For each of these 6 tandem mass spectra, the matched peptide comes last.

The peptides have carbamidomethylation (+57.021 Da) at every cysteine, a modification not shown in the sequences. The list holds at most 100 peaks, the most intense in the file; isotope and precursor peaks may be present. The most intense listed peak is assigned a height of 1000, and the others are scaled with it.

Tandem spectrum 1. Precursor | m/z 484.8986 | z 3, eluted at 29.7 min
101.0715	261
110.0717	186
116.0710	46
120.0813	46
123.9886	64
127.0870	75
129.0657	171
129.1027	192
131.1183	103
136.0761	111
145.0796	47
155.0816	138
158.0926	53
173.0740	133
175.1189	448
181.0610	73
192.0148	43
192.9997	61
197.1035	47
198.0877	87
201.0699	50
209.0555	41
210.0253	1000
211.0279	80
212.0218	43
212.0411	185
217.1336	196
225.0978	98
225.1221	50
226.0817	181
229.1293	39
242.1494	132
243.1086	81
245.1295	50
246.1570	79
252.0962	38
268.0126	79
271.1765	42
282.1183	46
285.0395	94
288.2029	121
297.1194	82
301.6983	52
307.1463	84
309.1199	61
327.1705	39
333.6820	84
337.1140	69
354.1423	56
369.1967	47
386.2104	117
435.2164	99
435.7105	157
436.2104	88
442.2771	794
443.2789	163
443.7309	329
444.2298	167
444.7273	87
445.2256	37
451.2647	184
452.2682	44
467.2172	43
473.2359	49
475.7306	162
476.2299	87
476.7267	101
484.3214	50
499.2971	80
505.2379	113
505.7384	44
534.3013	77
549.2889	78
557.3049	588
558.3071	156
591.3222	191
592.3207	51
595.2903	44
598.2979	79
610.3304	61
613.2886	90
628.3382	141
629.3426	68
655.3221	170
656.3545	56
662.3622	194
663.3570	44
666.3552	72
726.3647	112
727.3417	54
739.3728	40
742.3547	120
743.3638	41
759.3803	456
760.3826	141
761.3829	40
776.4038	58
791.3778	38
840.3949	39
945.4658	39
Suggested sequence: AGAPFGPGANPM(ox)HGR (very high, 99%)
Formula: C62H93N21O18S
Error: +0.8 ppm
Cleavages seen: 9 of 14
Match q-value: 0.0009
Neutral mass: 1451.674 Da
Residues the ladder does not order: A1-G2, A3-F5, P11-M12, H13-G14
What each peak is: 175.1189 [y1]; 369.1967 [y3]; 613.2886 [y5]; 307.1463 [y5^2+]; 727.3417 [y6]; 476.7267 [y9^2+]; 505.2379 [y10^2+]; 129.0657 [b2]; 598.2979 [b7]; 655.3221 [b8]; 726.3647 [b9]; 840.3949 [b10]; 158.0926 [y1-17]; 549.2889 [y5-64]; 444.7273 [y9-64^2+]; 945.4658 [y10-64]; 473.2359 [y10-64^2+]; 101.0715 [a2]; 110.0717 [Imm-H]; 120.0813 [Imm-F]; 445.2256 [y9-64^2+ isotope]; 505.7384 [y10^2+ isotope]

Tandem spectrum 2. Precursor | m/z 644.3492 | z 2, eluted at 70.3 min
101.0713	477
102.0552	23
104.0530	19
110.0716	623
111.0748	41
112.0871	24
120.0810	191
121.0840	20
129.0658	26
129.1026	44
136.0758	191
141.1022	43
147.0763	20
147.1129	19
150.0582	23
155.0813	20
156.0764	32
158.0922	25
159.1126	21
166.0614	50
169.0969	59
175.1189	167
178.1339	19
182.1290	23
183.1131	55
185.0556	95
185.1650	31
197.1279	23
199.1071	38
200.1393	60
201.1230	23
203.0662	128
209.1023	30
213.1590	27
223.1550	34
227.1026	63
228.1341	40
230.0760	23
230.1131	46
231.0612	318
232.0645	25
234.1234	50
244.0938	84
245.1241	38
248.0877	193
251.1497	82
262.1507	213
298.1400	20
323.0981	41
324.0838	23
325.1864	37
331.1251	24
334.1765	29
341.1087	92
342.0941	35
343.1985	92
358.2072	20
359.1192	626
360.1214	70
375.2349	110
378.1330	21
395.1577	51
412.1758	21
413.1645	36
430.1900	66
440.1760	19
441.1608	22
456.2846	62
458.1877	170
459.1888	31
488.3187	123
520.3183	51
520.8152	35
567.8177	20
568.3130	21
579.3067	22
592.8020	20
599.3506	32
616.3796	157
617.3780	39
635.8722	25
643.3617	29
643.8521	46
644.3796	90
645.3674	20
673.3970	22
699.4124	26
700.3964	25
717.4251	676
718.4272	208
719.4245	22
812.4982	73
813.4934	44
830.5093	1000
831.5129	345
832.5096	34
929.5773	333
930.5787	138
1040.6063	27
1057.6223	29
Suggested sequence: DDQVLTQLISR (very high, 99%)
Formula: C54H94N16O20
Error: +0.6 ppm
Cleavages seen: 9 of 10
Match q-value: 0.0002
Neutral mass: 1286.684 Da
Residues the ladder does not order: none
What each peak is: 175.1189 [y1]; 262.1507 [y2]; 375.2349 [y3]; 488.3187 [y4]; 616.3796 [y5]; 717.4251 [y6]; 830.5093 [y7]; 929.5773 [y8]; 231.0612 [b2]; 359.1192 [b3]; 458.1877 [b4]; 158.0922 [y1-17]; 245.1241 [y2-17]; 358.2072 [y3-17]; 599.3506 [y5-17]; 699.4124 [y6-18]; 700.3964 [y6-17]; 812.4982 [y7-18]; 456.2846 [y8-18^2+]; 1040.6063 [y9-17]; 520.3183 [y9-18^2+]; 341.1087 [b3-18]; 342.0941 [b3-17]; 440.1760 [b4-18]; 441.1608 [b4-17]; 203.0662 [a2]; 331.1251 [a3]; 430.1900 [a4]; 183.1131 [IS-18 internal]; 185.1650 [VL-28 internal]; 200.1393 [QV-28 internal]; 201.1230 [IS internal]; 213.1590 [VL internal]; 228.1341 [QV internal]; 230.1131 [TQ internal]; 244.0938 [DQ internal]; 325.1864 [LTQ-18 internal]; 343.1985 [LTQ internal]; 101.0713 [Imm-Q]; 112.0871 [Imm-R-17]; 232.0645 [b2 isotope]; 360.1214 [b3 isotope]; 459.1888 [b4 isotope]; 520.8152 [y9-18^2+ isotope]; 617.3780 [y5 isotope]; 718.4272 [y6 isotope]; 719.4245 [y6 2nd isotope]; 831.5129 [y7 isotope]; 832.5096 [y7 2nd isotope]; 930.5787 [y8 isotope]

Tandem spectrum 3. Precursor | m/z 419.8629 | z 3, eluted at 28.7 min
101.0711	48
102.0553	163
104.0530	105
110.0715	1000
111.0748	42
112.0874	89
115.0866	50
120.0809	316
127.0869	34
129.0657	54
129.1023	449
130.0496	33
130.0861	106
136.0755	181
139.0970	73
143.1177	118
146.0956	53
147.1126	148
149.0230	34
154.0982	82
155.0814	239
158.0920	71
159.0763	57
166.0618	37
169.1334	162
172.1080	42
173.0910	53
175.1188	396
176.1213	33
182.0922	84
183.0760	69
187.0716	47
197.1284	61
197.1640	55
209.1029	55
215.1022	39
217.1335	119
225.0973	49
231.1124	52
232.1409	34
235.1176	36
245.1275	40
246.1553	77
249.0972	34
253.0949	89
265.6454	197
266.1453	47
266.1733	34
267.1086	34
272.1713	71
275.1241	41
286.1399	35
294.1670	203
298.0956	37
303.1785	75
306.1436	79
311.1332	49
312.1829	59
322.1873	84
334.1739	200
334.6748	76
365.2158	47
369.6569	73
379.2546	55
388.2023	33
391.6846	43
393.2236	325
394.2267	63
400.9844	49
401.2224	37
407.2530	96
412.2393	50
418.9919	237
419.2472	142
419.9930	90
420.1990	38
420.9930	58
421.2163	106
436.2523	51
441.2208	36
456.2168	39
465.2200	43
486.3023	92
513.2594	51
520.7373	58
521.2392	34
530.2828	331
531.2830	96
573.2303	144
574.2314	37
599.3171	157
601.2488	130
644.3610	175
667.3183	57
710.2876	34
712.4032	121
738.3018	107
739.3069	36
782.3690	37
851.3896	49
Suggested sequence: QAEFDHHAFR (very high, 99%)
Formula: C56H76N18O16
Error: -1.4 ppm
Cleavages seen: 7 of 9
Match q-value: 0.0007
Neutral mass: 1256.567 Da
Residues the ladder does not order: Q1-E3
What each peak is: 175.1188 [y1]; 322.1873 [y2]; 393.2236 [y3]; 530.2828 [y4]; 265.6454 [y4^2+]; 334.1739 [y5^2+]; 782.3690 [y6]; 391.6846 [y6^2+]; 465.2200 [y7^2+]; 158.0920 [y1-17]; 513.2594 [y4-17]; 456.2168 [y7-18^2+]; 520.7373 [y8-18^2+]; 182.0922 [b2-18]; 183.0760 [b2-17]; 311.1332 [b3-18]; 573.2303 [b5-18]; 710.2876 [b6-18]; 101.0711 [a1]; 172.1080 [a2]; 102.0553 [Imm-E]; 110.0715 [Imm-H]; 112.0874 [Imm-R-17]; 120.0809 [Imm-F]; 111.0748 [Imm-H isotope]; 176.1213 [y1 isotope]; 266.1453 [y4^2+ isotope]; 334.6748 [y5^2+ isotope]; 394.2267 [y3 isotope]; 521.2392 [y8-18^2+ isotope]; 531.2830 [y4 isotope]; 574.2314 [b5-18 isotope]

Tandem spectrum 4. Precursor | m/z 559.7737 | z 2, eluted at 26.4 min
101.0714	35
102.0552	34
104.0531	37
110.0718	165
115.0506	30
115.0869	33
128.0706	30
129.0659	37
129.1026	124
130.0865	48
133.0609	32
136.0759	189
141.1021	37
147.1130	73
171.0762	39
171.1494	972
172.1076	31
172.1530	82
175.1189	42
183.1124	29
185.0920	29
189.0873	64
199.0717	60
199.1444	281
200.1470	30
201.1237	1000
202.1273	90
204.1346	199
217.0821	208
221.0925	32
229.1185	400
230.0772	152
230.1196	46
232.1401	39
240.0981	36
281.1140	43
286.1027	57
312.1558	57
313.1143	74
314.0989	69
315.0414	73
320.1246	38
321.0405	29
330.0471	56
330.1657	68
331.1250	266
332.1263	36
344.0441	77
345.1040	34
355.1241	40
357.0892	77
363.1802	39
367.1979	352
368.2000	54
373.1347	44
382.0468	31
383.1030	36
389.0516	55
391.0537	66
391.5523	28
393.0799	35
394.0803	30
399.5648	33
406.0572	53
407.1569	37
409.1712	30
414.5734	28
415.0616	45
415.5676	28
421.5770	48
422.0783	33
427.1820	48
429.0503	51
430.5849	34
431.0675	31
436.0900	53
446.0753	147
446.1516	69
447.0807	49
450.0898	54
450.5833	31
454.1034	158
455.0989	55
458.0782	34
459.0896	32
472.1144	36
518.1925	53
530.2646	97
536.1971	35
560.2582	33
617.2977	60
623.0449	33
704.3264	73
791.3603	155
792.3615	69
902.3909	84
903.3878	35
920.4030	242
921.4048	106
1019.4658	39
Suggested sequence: VVESSSYYGK (very high, 99%)
Formula: C50H75N11O18
Error: +3.3 ppm
Cleavages seen: 9 of 9
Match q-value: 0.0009
Neutral mass: 1117.533 Da
Residues the ladder does not order: none
What each peak is: 147.1130 [y1]; 204.1346 [y2]; 367.1979 [y3]; 530.2646 [y4]; 617.2977 [y5]; 704.3264 [y6]; 791.3603 [y7]; 920.4030 [y8]; 1019.4658 [y9]; 199.1444 [b2]; 129.1026 [y1-18]; 130.0865 [y1-17]; 902.3909 [y8-18]; 171.1494 [a2]; 102.0552 [Imm-E]; 136.0759 [Imm-Y]; 172.1530 [a2 isotope]; 200.1470 [b2 isotope]; 368.2000 [y3 isotope]; 792.3615 [y7 isotope]; 903.3878 [y8-18 isotope]; 921.4048 [y8 isotope]

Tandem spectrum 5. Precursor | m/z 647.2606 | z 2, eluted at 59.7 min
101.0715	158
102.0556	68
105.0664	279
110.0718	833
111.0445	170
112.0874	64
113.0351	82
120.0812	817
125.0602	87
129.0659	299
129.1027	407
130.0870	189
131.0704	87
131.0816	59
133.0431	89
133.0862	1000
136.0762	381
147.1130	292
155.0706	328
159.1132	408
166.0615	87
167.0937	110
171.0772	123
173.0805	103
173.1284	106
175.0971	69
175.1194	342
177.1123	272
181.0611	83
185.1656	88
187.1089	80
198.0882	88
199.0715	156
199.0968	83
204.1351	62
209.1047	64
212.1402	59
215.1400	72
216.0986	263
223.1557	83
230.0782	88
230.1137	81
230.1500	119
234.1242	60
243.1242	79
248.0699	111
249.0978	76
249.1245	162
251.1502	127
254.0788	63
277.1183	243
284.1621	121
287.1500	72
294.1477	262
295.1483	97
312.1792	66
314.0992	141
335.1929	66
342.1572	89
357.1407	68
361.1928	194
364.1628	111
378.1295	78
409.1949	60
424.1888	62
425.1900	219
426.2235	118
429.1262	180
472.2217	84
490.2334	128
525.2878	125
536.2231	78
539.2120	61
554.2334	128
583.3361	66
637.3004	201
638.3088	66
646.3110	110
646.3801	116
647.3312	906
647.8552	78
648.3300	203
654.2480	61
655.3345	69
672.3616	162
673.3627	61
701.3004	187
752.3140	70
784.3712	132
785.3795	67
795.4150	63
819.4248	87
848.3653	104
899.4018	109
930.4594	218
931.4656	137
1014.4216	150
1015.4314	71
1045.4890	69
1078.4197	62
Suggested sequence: TNDDFFEMM(ox)K (high, 95%)
Formula: C55H80N12O20S2
Error: +1.0 ppm
Cleavages seen: 7 of 9
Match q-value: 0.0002
Neutral mass: 1292.507 Da
Residues the ladder does not order: T1-N2
What each peak is: 147.1130 [y1]; 294.1477 [y2]; 425.1900 [y3]; 554.2334 [y4]; 701.3004 [y5]; 848.3653 [y6]; 1078.4197 [y8]; 216.0986 [b2]; 129.1027 [y1-18]; 130.0870 [y1-17]; 230.1500 [y2-64]; 277.1183 [y2-17]; 361.1928 [y3-64]; 490.2334 [y4-64]; 536.2231 [y4-18]; 637.3004 [y5-64]; 784.3712 [y6-64]; 899.4018 [y7-64]; 1014.4216 [y8-64]; 198.0882 [b2-18]; 199.0715 [b2-17]; 314.0992 [b3-17]; 429.1262 [b4-17]; 378.1295 [DDF internal]; 424.1888 [FFE internal]; 539.2120 [DFFE internal]; 102.0556 [Imm-E]; 120.0812 [Imm-F]; 295.1483 [y2 isotope]; 638.3088 [y5-64 isotope]; 785.3795 [y6-64 isotope]; 1015.4314 [y8-64 isotope]

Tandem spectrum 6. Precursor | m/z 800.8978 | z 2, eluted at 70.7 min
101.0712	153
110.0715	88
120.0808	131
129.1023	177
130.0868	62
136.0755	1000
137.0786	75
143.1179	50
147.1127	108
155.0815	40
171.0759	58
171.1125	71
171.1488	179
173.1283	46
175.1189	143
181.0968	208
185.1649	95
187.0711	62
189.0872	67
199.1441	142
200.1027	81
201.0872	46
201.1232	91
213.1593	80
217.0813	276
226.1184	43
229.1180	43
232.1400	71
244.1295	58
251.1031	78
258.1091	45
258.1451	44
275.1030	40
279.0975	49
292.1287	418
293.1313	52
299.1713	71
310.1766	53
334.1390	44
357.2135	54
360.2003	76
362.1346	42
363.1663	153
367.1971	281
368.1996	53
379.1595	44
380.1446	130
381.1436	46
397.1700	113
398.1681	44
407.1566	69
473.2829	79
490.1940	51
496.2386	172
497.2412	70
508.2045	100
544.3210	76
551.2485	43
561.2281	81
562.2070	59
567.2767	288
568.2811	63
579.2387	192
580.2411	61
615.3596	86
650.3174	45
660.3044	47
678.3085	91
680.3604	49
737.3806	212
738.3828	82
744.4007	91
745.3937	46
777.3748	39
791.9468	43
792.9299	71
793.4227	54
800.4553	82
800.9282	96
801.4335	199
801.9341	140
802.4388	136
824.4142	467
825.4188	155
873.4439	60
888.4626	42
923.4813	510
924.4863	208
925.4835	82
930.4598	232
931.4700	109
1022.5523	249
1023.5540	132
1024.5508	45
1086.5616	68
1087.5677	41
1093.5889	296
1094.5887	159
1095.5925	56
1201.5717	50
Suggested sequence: TDYQAVVSGIAEGYK (very high, 99%)
Formula: C71H109N17O25
Error: +1.9 ppm
Cleavages seen: 13 of 14
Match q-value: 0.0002
Neutral mass: 1599.781 Da
Residues the ladder does not order: T1-D2
What each peak is: 147.1127 [y1]; 310.1766 [y2]; 367.1971 [y3]; 496.2386 [y4]; 567.2767 [y5]; 680.3604 [y6]; 737.3806 [y7]; 824.4142 [y8]; 923.4813 [y9]; 1022.5523 [y10]; 1093.5889 [y11]; 217.0813 [b2]; 380.1446 [b3]; 508.2045 [b4]; 579.2387 [b5]; 678.3085 [b6]; 777.3748 [b7]; 129.1023 [y1-18]; 130.0868 [y1-17]; 362.1346 [b3-18]; 490.1940 [b4-18]; 561.2281 [b5-18]; 660.3044 [b6-18]; 189.0872 [a2]; 551.2485 [a5]; 650.3174 [a6]; 143.1179 [AV-28 internal]; 171.1125 [AV internal]; 171.1488 [VV-28 internal]; 187.0711 [EG internal]; 199.1441 [VV internal]; 200.1027 [QA internal]; 201.0872 [AE internal]; 226.1184 [VSG-18 internal]; 244.1295 [VSG internal]; 251.1031 [DY-28 internal]; 258.1091 [AEG internal]; 258.1451 [SGI internal]; 279.0975 [DY internal]; 292.1287 [YQ internal]; 299.1713 [QAV internal]; 357.2135 [AVVS internal]; 363.1663 [YQA internal]; 407.1566 [DYQ internal]; 101.0712 [Imm-Q]; 136.0755 [Imm-Y]; 137.0786 [Imm-Y isotope]; 293.1313 [YQ internal isotope]; 368.1996 [y3 isotope]; 497.2412 [y4 isotope]; 568.2811 [y5 isotope]; 580.2411 [b5 isotope]; 738.3828 [y7 isotope]; 825.4188 [y8 isotope]; 924.4863 [y9 isotope]; 925.4835 [y9 2nd isotope]; 1023.5540 [y10 isotope]; 1024.5508 [y10 2nd isotope]; 1094.5887 [y11 isotope]; 1095.5925 [y11 2nd isotope]

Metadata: Proteolytic enzyme: trypsin. Instrument = Q Exactive HF; fragmentation = HCD.